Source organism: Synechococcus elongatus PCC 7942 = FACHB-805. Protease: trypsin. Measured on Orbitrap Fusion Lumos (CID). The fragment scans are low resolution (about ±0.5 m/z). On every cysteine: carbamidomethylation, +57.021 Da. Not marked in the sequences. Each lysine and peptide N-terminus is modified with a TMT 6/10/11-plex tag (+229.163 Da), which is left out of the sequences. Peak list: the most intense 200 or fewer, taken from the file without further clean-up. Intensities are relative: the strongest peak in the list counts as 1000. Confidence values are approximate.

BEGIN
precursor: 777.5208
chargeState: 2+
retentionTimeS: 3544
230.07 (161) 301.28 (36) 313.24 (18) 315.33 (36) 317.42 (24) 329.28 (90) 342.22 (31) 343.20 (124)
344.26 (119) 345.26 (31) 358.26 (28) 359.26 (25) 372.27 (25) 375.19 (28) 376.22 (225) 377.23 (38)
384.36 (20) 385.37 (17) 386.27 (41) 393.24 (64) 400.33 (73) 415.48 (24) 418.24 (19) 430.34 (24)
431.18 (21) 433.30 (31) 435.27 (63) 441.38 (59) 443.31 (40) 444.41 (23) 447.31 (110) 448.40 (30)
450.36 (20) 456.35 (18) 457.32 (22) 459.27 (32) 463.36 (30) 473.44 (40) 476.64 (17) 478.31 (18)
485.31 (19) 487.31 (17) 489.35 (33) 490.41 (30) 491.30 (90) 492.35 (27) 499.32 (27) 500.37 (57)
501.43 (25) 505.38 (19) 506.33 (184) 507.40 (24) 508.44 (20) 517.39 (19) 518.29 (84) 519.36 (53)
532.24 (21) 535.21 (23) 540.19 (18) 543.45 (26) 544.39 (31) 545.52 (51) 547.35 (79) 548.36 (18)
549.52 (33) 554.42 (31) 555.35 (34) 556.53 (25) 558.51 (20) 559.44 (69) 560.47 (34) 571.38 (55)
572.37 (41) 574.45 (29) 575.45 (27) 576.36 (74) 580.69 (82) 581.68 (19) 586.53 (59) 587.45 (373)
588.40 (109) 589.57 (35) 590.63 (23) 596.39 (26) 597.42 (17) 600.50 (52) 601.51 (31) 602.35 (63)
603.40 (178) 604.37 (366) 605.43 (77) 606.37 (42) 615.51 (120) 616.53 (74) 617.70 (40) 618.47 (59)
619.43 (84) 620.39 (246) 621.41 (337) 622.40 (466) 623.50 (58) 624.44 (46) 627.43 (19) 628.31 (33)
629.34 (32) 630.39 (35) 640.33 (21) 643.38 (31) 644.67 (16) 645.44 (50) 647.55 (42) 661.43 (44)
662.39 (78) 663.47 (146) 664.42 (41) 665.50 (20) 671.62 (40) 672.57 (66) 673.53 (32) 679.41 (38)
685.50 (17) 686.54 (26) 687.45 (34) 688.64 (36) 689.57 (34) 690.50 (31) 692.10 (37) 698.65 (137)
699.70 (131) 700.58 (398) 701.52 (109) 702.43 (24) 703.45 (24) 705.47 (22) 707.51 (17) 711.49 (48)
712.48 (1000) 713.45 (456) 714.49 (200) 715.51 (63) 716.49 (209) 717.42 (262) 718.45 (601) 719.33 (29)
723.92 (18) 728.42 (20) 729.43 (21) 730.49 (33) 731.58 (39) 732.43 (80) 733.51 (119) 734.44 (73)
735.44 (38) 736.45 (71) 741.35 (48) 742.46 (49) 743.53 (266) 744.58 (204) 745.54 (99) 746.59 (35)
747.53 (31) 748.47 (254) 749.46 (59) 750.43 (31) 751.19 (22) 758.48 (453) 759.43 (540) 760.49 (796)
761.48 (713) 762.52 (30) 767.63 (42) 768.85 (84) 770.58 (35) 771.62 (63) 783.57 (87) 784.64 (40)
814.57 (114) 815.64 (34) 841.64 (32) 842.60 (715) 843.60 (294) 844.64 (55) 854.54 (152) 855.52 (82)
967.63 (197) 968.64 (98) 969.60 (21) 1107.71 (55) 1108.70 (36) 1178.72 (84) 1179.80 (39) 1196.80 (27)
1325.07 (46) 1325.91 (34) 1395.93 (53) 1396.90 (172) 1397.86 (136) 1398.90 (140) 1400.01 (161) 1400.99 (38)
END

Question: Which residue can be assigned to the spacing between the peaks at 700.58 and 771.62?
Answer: A gap of 71.04 fits alanine (A), residue mass 71.04.

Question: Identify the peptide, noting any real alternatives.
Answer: KLAAPPAAK [0.99]

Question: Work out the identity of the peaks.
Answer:
y1-H2O: 358.26
y1: 376.22
y1 iso1: 377.23
y2-NH3: 430.34
y2: 447.31
y2 iso1: 448.40
y3-H2O: 500.37
y3: 518.29
a1: 559.44
b1: 587.45
b1 iso1: 588.40
y4: 615.51
a2: 672.57
b2: 700.58
b2 iso1: 701.52
y5: 712.48
y5 iso1: 713.45
a3: 743.53
prec-H2O++: 768.85
b3: 771.62
y6: 783.57
y6 iso1: 784.64
a4: 814.57
b4: 842.60
b4 iso1: 843.60
y7: 854.54
y7 iso1: 855.52
y8: 967.63
y8 iso1: 968.64
b7: 1107.71
b7 iso1: 1108.70
b8: 1178.72
b8 iso1: 1179.80

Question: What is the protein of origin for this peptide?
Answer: D-fructose 1,6-bisphosphatase class 2/sedoheptulose 1,7-bisphosphatase (Synpcc7942_0505, Q31QY2), residues 134 to 142.

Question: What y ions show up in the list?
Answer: y1, y2, y3, y4, y5, y6, y7 and y8.

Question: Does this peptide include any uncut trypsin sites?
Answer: 1 (after K1).

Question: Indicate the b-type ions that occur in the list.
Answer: b1, b2, b3, b4, b7 and b8.